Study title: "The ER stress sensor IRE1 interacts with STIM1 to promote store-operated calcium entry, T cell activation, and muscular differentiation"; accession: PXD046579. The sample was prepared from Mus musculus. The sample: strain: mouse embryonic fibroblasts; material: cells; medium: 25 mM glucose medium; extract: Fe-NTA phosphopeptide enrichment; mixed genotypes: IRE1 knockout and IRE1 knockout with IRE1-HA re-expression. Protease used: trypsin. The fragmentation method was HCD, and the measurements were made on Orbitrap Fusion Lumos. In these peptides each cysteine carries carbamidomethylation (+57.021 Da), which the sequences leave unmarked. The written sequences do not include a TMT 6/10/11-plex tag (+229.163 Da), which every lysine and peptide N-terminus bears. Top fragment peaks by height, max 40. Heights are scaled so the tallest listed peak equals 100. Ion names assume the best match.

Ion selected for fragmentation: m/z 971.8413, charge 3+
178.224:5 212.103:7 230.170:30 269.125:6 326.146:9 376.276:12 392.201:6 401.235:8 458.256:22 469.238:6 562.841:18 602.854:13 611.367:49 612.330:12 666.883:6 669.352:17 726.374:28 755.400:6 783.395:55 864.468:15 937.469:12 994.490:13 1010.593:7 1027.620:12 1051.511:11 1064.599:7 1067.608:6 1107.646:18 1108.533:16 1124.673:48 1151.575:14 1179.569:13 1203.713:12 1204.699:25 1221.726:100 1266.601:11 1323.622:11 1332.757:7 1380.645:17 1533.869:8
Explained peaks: y1 +K (376.276) | y9 (1027.620) | y10 +P (1124.673) | y10(2+) (562.841) | y11 +P (1221.726) | y11(2+) (611.367) | y14 +PSQ (1533.869) | b3 +GGG (401.235) | b4 +G (458.256) | b6 +PG (612.330) | b7 +G (669.352) | b8 +G (726.374) | b9 +G (783.395) | b11 +PG (937.469) | b12 +G (994.490) | b13 +G (1051.511) | b14 +G (1108.533) | b15 +A (1179.569) | b16 +S (1266.601) | b17 +G (1323.622) | b18 +G (1380.645) | y9-NH3 (1010.593) | y10-NH3 (1107.646) | y11-NH3 (1204.699) | y11-NH3(2+) (602.854) | y12-NH3 (1332.757) | y12-NH3(2+) (666.883) | a9 (755.400) | a15 (1151.575) | int. GGP (212.103) | int. GGGP (269.125) | int. PGGGG (326.146) | intact tag (230.170)
Suggested sequence: GGGGPGGGGPGGGGASGGPSQPPGGGGPGIRK - almost certain, 99%
Chemical formula: C116[13C]8H199N39[15N]2O40
Cleavages seen: 18 of 31
Organism: Mus musculus